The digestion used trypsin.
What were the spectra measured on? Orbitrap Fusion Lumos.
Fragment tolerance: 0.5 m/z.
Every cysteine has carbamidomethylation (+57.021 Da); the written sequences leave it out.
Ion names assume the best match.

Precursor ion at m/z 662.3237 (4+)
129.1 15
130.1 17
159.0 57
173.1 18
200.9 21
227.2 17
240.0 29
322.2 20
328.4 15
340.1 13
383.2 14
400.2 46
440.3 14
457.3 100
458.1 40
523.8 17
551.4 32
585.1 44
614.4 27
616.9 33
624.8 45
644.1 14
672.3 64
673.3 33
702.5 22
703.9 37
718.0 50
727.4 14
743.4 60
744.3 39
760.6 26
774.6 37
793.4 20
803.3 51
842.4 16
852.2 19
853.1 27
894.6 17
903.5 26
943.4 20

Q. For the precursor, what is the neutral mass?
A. Applying (m/z − 1.00728) × 4 yields 2645.266 Da.

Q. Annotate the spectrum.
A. y4 at 400.2; y4++ at 200.9; y5 at 457.3; y6 at 585.1; y7 at 672.3; y8 at 743.4; y9 at 842.4; b10++ at 551.4; b11++ at 624.8; b12++ at 718.0; b13++ at 774.6; b14++ at 803.3; b15++ at 852.2; y4-NH3 at 383.2; y5-NH3 at 440.3; y10 or b17-H2O++ at 943.4; immonium W at 159.0; y5 M+1 at 458.1; y7 M+1 at 673.3

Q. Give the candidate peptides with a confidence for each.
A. SDPGHHIIEDM[Oxidation]WLGVTVASQGPAGR
Confidence: almost certain, 98%

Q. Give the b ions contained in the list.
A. b10, b11, b12, b13, b14 and b15.